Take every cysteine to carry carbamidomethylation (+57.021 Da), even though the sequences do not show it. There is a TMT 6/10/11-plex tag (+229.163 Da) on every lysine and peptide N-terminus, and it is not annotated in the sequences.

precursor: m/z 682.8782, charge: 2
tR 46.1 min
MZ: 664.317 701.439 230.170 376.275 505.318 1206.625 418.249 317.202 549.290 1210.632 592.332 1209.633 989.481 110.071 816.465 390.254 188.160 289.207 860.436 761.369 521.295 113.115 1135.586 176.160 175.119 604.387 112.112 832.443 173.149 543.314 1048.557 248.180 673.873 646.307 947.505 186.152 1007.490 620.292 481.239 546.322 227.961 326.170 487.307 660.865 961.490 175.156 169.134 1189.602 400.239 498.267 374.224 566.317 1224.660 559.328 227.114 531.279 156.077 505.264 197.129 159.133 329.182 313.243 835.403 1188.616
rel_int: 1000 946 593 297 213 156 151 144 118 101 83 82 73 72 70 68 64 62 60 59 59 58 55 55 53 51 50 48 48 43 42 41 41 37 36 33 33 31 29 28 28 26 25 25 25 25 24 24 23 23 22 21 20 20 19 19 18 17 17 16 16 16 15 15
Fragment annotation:
mz,ion
169.134,int. PV-CO
197.129,int. PV
230.170,whole tag
289.207,a1
317.202,b1
326.170,int. PVE
376.275,y1
390.254,a2
400.239,b2-H2O
418.249,b2
487.307,y2-H2O
505.318,y2
521.295,a3
531.279,b3-H2O
549.290,b3
604.387,y3
646.307,b4-H2O
664.317,b4
673.873,prec-H2O++
701.439,y4
761.369,b5
816.465,y5
832.443,a6
860.436,b6
947.505,y6
961.490,a7
989.481,b7
1048.557,y7
Suggested sequence: STMDPVEK [99%]
Modifications: only the fixed ones | Theoretical neutral mass: 1363.7423 Da | Error: -0.3 ppm | Matched intensity: 75% | Cleavages seen: 7 of 7 | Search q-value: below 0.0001 | Protein: Heat shock 70 kDa protein cognate 4 (Hsc70-4, P11147) | Order not shown by the fragments: none

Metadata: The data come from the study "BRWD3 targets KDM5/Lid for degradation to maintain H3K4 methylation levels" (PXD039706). Species sampled: Drosophila melanogaster. Sample details: material: embryos; time: 18-24 h after egg laying; extract: anti-HA immunoprecipitation; mixed conditions: BRWD3-HA IP and Oregon-R control IP, 3 replicates each. Protease: trypsin. Spectra from Orbitrap Fusion, fragmentation method HCD.